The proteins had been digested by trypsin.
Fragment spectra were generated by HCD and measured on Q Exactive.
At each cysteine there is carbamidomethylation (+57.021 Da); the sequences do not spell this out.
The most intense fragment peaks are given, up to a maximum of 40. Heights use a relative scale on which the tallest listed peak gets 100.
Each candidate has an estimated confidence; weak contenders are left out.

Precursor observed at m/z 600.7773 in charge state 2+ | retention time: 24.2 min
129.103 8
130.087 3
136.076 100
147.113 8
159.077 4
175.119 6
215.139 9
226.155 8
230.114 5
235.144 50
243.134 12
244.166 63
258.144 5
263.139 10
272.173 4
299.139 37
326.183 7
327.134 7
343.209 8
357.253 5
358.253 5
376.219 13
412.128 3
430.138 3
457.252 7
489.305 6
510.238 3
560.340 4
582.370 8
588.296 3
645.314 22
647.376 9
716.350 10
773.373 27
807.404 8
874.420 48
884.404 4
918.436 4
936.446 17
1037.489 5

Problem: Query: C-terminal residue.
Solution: R, arginine.

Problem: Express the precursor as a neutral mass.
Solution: Using (m/z − 1.00728) × 2, the mass is 1199.540 Da.

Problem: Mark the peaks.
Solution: 175.119 y1 +R, 343.209 y3 +PA, 457.252 y4 +N, 588.296 y5 +M, 645.314 y6 +G, 716.350 y7 +A, 773.373 y8 +G, 874.420 y9 +T, 1037.489 y10 +Y, 327.134 b2 +YY, 326.183 y3-17, 510.238 y10-18(2+), 299.139 a2, 159.077 int(TG), 230.114 int(TGA), 136.076 Imm-Y

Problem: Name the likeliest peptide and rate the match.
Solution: YYTGAGMNPAR 99%